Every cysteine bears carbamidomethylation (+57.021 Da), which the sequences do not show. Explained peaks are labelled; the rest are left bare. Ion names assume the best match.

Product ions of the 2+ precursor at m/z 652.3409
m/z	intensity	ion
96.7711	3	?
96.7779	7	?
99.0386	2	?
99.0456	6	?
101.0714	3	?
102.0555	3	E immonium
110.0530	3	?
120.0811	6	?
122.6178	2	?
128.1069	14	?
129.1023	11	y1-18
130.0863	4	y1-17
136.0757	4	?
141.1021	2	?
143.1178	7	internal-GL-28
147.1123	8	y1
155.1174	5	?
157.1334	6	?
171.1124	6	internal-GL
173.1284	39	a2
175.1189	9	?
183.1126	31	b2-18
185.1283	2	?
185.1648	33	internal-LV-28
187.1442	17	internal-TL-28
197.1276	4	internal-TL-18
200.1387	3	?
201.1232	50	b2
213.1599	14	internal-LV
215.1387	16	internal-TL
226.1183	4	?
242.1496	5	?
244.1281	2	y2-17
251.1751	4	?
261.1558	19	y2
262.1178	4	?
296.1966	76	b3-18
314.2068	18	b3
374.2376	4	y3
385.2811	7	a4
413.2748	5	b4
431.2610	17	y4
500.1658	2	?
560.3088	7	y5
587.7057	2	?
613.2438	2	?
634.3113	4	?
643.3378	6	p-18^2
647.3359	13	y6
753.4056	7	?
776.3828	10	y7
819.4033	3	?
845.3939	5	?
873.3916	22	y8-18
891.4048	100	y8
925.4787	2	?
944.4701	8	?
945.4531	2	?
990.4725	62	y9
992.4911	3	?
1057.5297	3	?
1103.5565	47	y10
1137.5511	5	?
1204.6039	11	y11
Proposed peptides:
#1 VTLVS[+27.9949]ESEGLNK	0.90
Chemical formula: C55H94N14O22; Precursor mass error: +0.4 ppm; Intensity explained: 83%; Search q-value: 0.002

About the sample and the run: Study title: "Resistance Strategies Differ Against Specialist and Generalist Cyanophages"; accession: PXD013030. The sample: organism: Synechococcus; treatment: cyanophage infection. Proteolysis: trypsin. Peptides were fragmented with HCD and the spectra were recorded on Q Exactive.